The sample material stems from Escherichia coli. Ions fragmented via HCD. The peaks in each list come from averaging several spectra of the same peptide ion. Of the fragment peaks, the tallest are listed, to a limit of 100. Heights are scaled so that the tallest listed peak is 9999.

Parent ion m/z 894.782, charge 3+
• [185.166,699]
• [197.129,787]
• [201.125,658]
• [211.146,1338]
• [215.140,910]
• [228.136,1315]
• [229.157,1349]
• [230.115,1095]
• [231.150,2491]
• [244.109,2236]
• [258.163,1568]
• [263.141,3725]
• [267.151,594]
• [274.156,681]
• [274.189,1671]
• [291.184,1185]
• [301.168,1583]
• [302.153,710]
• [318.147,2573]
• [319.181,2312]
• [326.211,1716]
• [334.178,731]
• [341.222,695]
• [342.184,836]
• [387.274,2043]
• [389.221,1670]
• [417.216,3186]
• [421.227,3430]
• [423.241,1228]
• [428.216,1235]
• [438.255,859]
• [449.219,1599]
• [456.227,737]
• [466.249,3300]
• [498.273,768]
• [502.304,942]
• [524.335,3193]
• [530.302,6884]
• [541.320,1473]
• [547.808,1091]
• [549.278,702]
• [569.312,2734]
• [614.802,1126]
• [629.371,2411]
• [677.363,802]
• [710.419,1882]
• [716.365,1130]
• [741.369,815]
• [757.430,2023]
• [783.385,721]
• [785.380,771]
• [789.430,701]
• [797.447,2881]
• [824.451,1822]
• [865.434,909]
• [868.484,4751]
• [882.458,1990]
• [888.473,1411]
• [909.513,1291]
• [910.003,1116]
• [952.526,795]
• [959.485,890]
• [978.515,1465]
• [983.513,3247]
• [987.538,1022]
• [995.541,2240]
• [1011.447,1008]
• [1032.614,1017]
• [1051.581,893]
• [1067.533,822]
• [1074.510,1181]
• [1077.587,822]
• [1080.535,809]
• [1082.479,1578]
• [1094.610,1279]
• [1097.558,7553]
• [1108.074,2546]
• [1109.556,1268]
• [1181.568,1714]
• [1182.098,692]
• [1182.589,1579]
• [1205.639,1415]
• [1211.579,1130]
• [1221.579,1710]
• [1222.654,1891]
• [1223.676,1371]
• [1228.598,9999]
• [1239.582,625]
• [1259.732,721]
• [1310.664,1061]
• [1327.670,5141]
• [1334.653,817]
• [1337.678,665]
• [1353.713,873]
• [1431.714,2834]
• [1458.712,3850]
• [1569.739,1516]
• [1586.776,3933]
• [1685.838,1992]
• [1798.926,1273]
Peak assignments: 274.189 y2 +VR, 387.274 y3 +L, 524.335 y4 +H, 710.419 y5 +W, 797.447 y6 +S, 868.484 y7 +A, 983.513 y8 +D, 1097.558 y9 +N, 549.278 y9^2, 1228.598 y10 +M, 614.802 y10^2, 1327.670 y11 +V, 1458.712 y12 +M, 1586.776 y13 +Q, 1685.838 y14 +V, 1798.926 y15 +L, 1108.074 y19^2, 1080.535 y9-NH3, 1211.579 y10-NH3, 1569.739 y13-NH3, 258.163 b2-H2O, 1337.678 b11-H2O, 318.147 int(PGY), 341.222 int(LVQ), 417.216 int(PGYV), 530.302 int(PGYVL), 629.371 int(PGYVLV)
Peptide call: KFF(+44.99)PGYVLVQMVMNDASWHLVR [99%]
Calculated mass: 2681.3247 Da
Explained intensity: 45%
Bonds covered: 15 of 21
Species: Escherichia coli